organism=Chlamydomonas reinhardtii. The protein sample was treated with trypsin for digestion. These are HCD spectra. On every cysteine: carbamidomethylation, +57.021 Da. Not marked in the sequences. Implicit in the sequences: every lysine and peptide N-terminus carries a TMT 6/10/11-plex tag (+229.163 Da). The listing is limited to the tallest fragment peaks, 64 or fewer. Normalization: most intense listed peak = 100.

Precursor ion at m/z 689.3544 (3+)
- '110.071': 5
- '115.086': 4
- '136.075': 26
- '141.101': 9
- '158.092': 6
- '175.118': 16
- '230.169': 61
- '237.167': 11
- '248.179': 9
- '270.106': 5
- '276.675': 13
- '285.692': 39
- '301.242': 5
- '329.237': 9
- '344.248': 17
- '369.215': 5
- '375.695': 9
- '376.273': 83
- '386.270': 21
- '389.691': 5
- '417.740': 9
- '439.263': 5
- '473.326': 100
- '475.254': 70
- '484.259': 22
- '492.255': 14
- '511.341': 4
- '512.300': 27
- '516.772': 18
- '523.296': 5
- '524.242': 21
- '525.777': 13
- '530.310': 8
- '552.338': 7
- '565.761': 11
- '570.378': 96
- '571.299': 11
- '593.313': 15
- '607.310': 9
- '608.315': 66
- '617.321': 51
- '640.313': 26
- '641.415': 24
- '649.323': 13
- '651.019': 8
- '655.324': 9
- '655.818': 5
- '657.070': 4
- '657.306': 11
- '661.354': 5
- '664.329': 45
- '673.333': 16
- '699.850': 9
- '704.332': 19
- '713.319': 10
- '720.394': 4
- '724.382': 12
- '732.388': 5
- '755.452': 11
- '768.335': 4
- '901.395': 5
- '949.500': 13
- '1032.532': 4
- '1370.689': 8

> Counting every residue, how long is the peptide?
15 residues.

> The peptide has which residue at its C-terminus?
Lysine (K).

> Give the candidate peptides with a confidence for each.
RPS(+79.97)GAGPDTYNAPPK (almost certain, 99%)

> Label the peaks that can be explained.
immonium Y 136.075, cleaved tag 230.169, y2(2+) 237.167, int GPD 270.106, b3-H3PO4(2+) 276.675, y3(2+) 285.692, b6-H3PO4(2+) 369.215, y1 376.273, b1 386.270, b5(2+) 389.691, b7-H3PO4(2+) 417.740, y2 473.326, b8-H3PO4(2+) 475.254, b8(2+) 524.242, b9-H3PO4(2+) 525.777, b3-H3PO4 552.338, b9-H2O(2+) 565.761, y3 570.378, b10-H3PO4(2+) 607.310, y4 641.415, b11-H3PO4(2+) 664.329, b12-H3PO4(2+) 699.850, b11(2+) 713.319, y5 755.452, b8-H3PO4 949.500

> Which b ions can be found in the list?
b1, b5, b8 and b11.

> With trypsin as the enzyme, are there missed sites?
Missed cleavages: none.

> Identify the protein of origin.
EF-hand domain-containing protein (CHLRE_16g693204v5, A0A2K3CSE6), residues 507 to 521.